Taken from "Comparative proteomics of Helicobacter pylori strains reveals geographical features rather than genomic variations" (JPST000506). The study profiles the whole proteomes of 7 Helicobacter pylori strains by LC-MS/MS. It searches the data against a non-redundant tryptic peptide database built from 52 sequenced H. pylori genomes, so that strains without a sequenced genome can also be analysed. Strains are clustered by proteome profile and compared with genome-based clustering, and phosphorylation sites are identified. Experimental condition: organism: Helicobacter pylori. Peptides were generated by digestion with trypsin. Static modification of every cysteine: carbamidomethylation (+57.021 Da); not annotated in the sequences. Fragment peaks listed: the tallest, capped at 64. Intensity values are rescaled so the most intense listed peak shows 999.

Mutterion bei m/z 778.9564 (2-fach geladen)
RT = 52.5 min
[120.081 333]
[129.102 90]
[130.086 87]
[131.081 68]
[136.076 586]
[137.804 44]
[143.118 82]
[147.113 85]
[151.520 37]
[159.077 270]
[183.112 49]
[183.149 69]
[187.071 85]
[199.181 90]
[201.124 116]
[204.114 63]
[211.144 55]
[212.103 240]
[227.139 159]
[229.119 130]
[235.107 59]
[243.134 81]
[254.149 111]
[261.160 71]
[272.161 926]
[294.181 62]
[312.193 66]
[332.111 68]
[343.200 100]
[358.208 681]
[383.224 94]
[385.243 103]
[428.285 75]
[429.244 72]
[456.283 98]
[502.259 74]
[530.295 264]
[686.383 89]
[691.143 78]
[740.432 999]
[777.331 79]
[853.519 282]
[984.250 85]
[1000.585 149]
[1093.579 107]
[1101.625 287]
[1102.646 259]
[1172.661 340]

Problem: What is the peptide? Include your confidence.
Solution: {"SALLATFIPITAPNK": "99%"}

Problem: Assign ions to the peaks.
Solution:
740.432: y7+
272.161: b3+
358.208: y3+
1172.661: y11+
120.081: imm. F
1101.625: y10+
853.519: y8+
159.077: b2+
530.295: y5+
1102.646: y10+ M+1
212.103: int. PN
1000.585: y9+
254.149: b3-H2O+
385.243: b4+
456.283: b5+
383.224: int. PITA
129.102: y1-H2O+
686.383: b7-H2O+
130.086: y1-NH3+
147.113: y1+
428.285: a5+
429.244: y4+
261.160: y2+
183.149: int. IP-CO
131.081: a2+
312.193: int. PIT
294.181: int. PIT-H2O
211.144: int. IP

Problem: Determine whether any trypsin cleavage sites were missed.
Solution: Count: 0.